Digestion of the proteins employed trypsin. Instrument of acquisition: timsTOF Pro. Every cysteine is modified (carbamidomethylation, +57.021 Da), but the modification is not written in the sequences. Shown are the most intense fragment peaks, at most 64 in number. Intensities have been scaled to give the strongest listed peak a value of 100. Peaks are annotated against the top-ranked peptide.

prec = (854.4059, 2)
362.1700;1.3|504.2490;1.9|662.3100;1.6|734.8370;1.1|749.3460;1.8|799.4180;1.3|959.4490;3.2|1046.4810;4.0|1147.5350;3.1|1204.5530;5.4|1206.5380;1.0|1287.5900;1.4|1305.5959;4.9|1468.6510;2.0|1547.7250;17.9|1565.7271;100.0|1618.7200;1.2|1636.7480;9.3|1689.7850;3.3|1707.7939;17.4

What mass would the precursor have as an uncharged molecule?
Subtract 1.00728 from the m/z and multiply the result by 2: 1706.797 Da.

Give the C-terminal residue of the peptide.
K (lysine).

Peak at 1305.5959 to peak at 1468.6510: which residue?
The peaks are 163.0551 apart, matching tyrosine (Y) with residue mass 163.0633.

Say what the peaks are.
int. PYT 362.17, b5 504.25, b7 662.31, y13^2 734.84, b8 749.35, y7 799.42, y8 959.45, y9 1046.48, y10 1147.54, y11 1204.55, y12-18 1287.59, y12 1305.60, y13 1468.65, y14-18 1547.73, y14 1565.73, y15-18 1618.72, y15 1636.75, precursor 1707.79

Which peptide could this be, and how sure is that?
* AAPYTGTSCSSTLTYK (prob. 0.99)

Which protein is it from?
Uncharacterized protein (AM587_10004340, A0A0W8CW84), residues 723 to 738; it is shared, with other genes numbering 9.

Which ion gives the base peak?
m/z 1565.7271 = y14; the last 14 residues (PYTGTSCSSTLTYK), charge 1+.